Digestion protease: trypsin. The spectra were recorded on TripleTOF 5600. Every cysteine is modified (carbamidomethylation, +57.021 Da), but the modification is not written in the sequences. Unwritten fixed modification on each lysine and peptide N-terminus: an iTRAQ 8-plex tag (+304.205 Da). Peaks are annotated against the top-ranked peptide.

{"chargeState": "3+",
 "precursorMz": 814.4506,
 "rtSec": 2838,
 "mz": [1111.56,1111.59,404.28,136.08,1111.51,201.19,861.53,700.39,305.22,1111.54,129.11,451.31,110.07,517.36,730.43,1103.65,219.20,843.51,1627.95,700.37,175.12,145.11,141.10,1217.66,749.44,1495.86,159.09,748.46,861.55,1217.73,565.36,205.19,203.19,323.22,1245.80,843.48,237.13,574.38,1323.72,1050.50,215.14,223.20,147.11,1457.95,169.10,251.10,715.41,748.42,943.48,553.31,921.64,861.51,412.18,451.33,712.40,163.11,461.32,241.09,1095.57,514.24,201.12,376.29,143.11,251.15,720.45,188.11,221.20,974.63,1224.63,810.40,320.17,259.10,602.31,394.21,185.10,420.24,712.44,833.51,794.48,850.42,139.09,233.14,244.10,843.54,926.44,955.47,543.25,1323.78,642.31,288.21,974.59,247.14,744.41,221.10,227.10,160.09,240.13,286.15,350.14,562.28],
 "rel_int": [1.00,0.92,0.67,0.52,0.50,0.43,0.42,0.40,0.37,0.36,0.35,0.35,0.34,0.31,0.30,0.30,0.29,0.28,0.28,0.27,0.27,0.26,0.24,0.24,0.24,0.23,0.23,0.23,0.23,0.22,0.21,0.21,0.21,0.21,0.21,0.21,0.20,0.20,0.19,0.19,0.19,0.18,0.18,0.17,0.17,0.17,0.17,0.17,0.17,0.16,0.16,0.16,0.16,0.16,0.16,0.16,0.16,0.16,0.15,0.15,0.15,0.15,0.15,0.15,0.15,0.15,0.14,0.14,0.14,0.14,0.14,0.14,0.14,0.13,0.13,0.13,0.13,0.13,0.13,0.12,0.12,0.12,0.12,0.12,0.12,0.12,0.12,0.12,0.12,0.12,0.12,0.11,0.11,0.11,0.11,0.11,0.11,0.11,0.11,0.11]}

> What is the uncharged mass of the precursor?
Computed: 2440.330 Da. Method: (m/z − 1.00728) × 3.

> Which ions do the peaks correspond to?
110.07 Imm-H, 175.12 y1, 376.29 a1, 394.21 y3-NH3, 404.28 b1, 517.36 b2, 553.31 y5, 574.38 b3, 700.39 y6, 720.45 a5, 730.43 b5-H2O, 748.46 b5, 843.54 b6-H2O, 861.53 b6, 926.44 y8-NH3, 943.48 y8, 974.63 b7, 1103.65 b8, 1111.56 y10, 1224.63 y11

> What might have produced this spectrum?
VLGSSLLENIPAQDFAAHVR - very strong

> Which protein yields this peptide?
Protein-tyrosine-phosphatase (PTPRH, A0ABI8AR31), residues 543 to 562.

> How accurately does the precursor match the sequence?
Calculated m/z: 814.4533; error: -3.3 ppm.

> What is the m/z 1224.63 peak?
m/z 1224.63 = y11; the last 11 residues (IPAQDFAAHVR), charge 1+.